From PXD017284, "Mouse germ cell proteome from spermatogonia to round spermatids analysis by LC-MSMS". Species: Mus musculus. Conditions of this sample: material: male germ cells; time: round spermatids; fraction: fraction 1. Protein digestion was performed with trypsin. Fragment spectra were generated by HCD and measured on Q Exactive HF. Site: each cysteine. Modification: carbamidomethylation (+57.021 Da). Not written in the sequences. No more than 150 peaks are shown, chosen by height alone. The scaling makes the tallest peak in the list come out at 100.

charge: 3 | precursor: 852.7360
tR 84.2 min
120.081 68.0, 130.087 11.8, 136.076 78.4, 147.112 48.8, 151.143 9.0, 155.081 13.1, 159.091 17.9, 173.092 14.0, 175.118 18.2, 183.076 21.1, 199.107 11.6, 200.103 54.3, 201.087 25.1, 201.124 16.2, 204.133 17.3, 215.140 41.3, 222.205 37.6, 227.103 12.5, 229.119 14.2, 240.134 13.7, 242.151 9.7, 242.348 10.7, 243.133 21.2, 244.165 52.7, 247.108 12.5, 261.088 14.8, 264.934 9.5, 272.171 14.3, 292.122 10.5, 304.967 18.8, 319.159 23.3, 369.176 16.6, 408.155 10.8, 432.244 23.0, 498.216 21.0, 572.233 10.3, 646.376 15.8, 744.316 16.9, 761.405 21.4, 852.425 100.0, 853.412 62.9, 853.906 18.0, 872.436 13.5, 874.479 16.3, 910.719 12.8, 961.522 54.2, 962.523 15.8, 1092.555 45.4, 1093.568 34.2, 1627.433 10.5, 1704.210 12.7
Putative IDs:
- AQSSSEPAAEEYTLMSIDTIIN[Deamidated]GK	90%
Modifications: deamidation on N22
Calculated mass: 2555.1949 Da
Matched intensity: 53%
Source protein: Glutamate--cysteine ligase catalytic subunit (Gclc, P97494)
Organism: Mus musculus
Precursor neutral mass: 2555.186 Da
Peak labels: [(136.076, "imm. Y"), (200.103, "b2"), (961.522, "y9"), (147.112, "y1"), (1092.555, "y10"), (215.140, "TL internal"), (1093.568, "y10 13C"), (201.087, "AE internal"), (319.159, "y3"), (432.244, "y4"), (761.405, "y7"), (183.076, "b2-NH3"), (498.216, "PAAEE internal"), (204.133, "y2"), (369.176, "EPAA internal"), (874.479, "y8"), (201.124, "SI internal"), (962.523, "y9 13C"), (646.376, "y6"), (229.119, "ID internal"), (173.092, "AE-CO internal"), (240.134, "PAA internal"), (227.103, "EP internal"), (130.087, "y1-NH3"), (199.107, "EP-CO internal"), (572.233, "b6-H2O")]